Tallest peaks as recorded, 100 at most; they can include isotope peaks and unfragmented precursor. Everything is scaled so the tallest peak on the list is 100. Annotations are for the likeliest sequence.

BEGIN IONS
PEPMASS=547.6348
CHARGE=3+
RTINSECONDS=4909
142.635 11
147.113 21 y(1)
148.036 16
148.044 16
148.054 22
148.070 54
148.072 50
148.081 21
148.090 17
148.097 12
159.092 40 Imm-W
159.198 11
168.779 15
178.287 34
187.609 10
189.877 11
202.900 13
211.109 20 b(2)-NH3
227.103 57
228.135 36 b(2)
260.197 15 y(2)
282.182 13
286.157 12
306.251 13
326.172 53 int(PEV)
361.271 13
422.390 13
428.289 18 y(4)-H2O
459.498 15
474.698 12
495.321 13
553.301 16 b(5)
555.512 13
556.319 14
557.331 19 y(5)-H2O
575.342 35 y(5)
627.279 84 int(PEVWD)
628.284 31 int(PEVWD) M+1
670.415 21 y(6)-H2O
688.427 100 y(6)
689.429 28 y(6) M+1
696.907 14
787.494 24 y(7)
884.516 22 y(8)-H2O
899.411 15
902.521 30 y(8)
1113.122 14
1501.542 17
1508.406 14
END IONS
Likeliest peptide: VQPEVWDVLESVIK (almost certain)
Modifications: none
Precursor error: +0.3 ppm
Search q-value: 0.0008
Measured neutral mass: 1639.883 Da
Residues whose order the peaks leave open: V1-Q2, P3-V5, E10-V12

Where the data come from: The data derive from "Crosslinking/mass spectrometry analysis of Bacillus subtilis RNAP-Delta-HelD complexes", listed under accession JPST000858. Sample conditions: organism: Bacillus subtilis; material: purified RNA polymerase complex; genotype: RNAP from helD and rpoE (delta) deletion strain; treatment: HelD added; extract: unfractionated digest (10%). Protease for the digest: trypsin. The instrument in this experiment was Orbitrap Fusion Lumos.